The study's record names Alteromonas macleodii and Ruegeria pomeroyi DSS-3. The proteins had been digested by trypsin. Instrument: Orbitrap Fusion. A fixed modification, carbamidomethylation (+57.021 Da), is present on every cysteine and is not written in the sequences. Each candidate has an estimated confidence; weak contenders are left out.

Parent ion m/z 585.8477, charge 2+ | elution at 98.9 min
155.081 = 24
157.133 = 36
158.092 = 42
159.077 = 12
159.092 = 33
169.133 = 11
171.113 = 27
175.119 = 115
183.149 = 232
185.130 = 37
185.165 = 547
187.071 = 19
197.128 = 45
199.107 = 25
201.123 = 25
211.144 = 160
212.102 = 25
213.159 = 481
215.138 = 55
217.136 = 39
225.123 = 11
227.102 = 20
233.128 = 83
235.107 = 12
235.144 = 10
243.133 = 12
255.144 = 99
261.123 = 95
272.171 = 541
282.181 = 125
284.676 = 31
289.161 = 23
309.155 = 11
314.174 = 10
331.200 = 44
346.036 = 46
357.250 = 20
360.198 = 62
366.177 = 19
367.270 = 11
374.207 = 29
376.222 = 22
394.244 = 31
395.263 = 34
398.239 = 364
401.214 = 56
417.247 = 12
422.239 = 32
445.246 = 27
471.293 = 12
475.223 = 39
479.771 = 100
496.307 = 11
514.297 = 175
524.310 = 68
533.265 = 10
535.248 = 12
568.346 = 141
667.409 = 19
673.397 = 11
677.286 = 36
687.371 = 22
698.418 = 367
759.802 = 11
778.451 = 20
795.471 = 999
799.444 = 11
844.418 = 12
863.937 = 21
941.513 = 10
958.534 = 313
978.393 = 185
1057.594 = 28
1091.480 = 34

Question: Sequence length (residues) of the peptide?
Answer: 10 amino acid residues.

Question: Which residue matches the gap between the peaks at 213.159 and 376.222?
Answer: The residue matching the gap of 163.063 is tyrosine (Y), residue mass 163.063.

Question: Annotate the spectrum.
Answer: 175.119 (y1 +R) | 272.171 (y2 +P) | 401.214 (y3 +E) | 514.297 (y4 +L) | 698.418 (y6 +LA) | 795.471 (y7 +P) | 398.239 (y7 2+) | 958.534 (y8 +Y) | 479.771 (y8 2+) | 1057.594 (y9 +V) | 213.159 (b2 +LV) | 376.222 (b3 +Y) | 158.092 (y1-NH3) | 255.144 (y2-NH3) | 778.451 (y7-NH3) | 941.513 (y8-NH3) | 568.346 (b5-H2O) | 185.165 (a2) | 157.133 (int. LA-CO) | 183.149 (int. PL-CO) | 185.130 (int. LA) | 199.107 (int. EP-CO) | 211.144 (int. PL) | 215.138 (int. LE-CO) | 225.123 (int. LE-H2O) | 227.102 (int. EP) | 233.128 (int. YP-CO) | 243.133 (int. LE) | 261.123 (int. YP) | 282.181 (int. PLA) | 374.207 (int. YPL) | 395.263 (int. PLAL) | 445.246 (int. YPLA) | 524.310 (int. PLALE)

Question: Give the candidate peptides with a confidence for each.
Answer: LVYPLALEPR
Estimated confidence: 99%
Other possibilities: none
Another precursor seems to contribute: FEREDWDIVPGGPLK [z=3] - 357.250 (y3) | 471.293 (y5) | 667.409 (y7) | 677.286 (b5) | 978.393 (b7) | 1091.480 (b8)